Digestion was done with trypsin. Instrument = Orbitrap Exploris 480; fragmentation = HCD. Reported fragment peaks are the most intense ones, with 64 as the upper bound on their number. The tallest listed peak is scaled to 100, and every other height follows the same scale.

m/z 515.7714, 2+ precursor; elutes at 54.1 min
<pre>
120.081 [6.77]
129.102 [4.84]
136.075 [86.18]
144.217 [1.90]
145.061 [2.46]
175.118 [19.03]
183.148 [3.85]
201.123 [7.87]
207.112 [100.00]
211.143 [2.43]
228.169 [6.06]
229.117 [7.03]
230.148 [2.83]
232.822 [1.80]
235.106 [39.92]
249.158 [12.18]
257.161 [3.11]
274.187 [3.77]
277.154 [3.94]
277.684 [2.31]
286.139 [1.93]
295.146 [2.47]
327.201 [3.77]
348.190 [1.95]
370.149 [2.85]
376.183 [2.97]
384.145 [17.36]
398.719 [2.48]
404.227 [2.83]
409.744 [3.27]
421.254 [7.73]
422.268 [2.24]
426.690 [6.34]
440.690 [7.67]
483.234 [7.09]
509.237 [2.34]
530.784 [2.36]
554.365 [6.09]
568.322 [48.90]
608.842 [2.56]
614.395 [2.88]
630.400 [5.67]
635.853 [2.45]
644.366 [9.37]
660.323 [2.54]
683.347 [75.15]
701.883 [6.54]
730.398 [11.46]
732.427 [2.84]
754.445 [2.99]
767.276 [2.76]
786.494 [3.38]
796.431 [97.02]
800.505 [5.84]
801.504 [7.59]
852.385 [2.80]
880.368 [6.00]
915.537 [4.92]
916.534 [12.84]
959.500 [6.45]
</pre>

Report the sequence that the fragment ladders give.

The neutral mass calculated from the precursor m/z 515.7714 and charge 2+ is 1029.528 Da.

Take water plus a proton (19.018) as the start and read the y series from the C-terminus:
y1 175.118: +156.100 = R
y2 274.187: +99.069 = V
y3 421.254: +147.067 = F
y4 568.322: +147.068 = F
y5 683.347: +115.025 = D
y6 796.431: +113.084 = L/I
y7 959.500: +163.069 = Y
End of the y ladder to MH+: 71.04 = A

b-ion series, N-terminus onward, starting at 1.007 (a proton):
b2 235.106: +234.099 = a gap, perhaps A + Y, or F + S, or H + P
b3 348.190: +113.084 = L/I

The peptide in the match is AYLDFFVR, at 1029.528 Da by calculation. Note that the steps do not separate L from I.

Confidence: almost certain, 99%
Assigned peaks:
120.08: immonium F
136.08: immonium Y
175.12: y1
201.12: int LD-CO
207.11: a2
229.12: int LD
235.11: b2
249.16: int YL-CO
257.16: y2-NH3
274.19: y2
277.15: int YL
348.19: b3
376.18: int LDF
398.72: y6²⁺
404.23: y3-NH3
421.25: y3
509.24: int DFFV
568.32: y4
683.35: y5
796.43: y6
959.50: y7